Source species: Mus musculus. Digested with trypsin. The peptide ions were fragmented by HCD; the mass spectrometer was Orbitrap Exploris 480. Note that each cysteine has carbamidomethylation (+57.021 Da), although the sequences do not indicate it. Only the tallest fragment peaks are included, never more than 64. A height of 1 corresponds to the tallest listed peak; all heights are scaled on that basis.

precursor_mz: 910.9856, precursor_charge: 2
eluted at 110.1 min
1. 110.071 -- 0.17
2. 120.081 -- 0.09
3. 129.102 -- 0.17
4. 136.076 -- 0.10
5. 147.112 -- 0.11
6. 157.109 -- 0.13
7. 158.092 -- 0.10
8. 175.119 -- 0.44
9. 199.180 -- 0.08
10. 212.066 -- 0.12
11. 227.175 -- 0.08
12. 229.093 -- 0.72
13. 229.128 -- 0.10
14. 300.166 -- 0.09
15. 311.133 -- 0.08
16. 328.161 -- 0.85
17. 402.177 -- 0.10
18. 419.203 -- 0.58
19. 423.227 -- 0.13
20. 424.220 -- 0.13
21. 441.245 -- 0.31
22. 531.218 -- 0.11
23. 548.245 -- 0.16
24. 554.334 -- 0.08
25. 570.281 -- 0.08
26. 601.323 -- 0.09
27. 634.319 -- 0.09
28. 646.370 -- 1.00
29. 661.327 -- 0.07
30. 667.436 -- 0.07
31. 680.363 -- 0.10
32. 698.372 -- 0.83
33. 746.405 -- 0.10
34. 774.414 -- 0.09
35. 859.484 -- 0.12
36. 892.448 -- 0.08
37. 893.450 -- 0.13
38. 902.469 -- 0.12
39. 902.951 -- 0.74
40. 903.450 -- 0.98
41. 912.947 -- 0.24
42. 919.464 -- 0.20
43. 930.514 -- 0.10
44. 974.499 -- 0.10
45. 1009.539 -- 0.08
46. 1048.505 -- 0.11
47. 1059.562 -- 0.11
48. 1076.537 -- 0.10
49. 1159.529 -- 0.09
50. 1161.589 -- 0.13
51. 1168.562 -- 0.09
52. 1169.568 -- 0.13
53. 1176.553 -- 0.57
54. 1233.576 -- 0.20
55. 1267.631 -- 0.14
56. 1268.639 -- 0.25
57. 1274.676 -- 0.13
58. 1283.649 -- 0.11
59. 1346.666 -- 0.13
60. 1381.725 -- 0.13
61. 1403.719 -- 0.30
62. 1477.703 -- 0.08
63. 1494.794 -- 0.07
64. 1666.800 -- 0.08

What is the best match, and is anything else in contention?
- NNVLIVCVPNPPLDEK (very strong, 99%)

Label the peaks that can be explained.
  147.11 y1 +K
  601.32 y5
  698.37 y6 +P
  1168.56 y10
  1267.63 y11 +V
  634.32 y11++
  229.09 b2 +NN
  328.16 b3 +V
  441.25 b4 +L
  554.33 b5 +I
  1009.54 b9
  129.10 y1-H2O
  680.36 y6-H2O
  892.45 y8-NH3
  212.07 b2-NH3
  311.13 b3-NH3
  424.22 b4-NH3
  300.17 a3
  902.47 parent-NH3++
Probably mixed in: RFDEILEASDGIMVAR, charge 2, m/z 911.45; its peaks: y1 175.12, b3 419.20, b4 548.25, y6 646.37, b5 661.33, b6 774.41, b7 903.45, y9 919.46, y10 1048.51, y11 1161.59, b10 1176.55, b11 1233.58, y12 1274.68, y13 1403.72, b13 1477.70